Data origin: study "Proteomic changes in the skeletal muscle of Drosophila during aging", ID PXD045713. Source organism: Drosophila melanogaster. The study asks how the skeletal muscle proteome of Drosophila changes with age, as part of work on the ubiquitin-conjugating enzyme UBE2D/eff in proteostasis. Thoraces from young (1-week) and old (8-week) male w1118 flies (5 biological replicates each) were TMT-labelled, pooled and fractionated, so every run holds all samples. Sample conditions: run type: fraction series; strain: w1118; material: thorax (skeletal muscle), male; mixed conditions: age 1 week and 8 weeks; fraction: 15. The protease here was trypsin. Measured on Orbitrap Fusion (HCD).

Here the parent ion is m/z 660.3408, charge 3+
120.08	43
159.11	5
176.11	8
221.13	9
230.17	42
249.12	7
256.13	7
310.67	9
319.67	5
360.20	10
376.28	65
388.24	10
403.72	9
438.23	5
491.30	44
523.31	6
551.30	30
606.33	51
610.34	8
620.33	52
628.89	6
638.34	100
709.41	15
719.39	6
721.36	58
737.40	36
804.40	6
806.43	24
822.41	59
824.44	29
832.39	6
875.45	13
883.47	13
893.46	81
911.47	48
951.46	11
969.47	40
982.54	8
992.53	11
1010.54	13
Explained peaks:
mz,ion
376.28,y1 +K(tmt)
491.30,y2 +D
606.33,y3 +D
721.36,y4 +D
822.41,y5 +T
969.47,y6 +F
388.24,b2 +(tmt)-GT
551.30,b3 +Y
638.34,b4 +S
737.40,b5 +V
824.44,b6 +S
911.47,b7 +S
1010.54,b8 +V
804.40,y5-H2O
951.46,y6-H2O
620.33,b4-H2O
719.39,b5-H2O
806.43,b6-H2O
893.46,b7-H2O
992.53,b8-H2O
523.31,a3
610.34,a4
709.41,a5
883.47,a7
982.54,a8
221.13,internal-FT-CO
249.12,internal-FT
120.08,imm. F
230.17,tag ion
Possible identities: {"(tmt)-GTYSVSSVFTDDDK(tmt)": 0.99}
Monoisotopic mass: 1977.9937 Da | Mass error: +3.5 ppm | Backbone bonds with an ion: 12 of 13 | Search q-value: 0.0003 | Protein: Rho GDP-dissociation inhibitor 3 (RhoGDI, Q9VW59) | Precursor neutral mass: 1978.001 Da | Order not fixed by the main ion series: G1-T2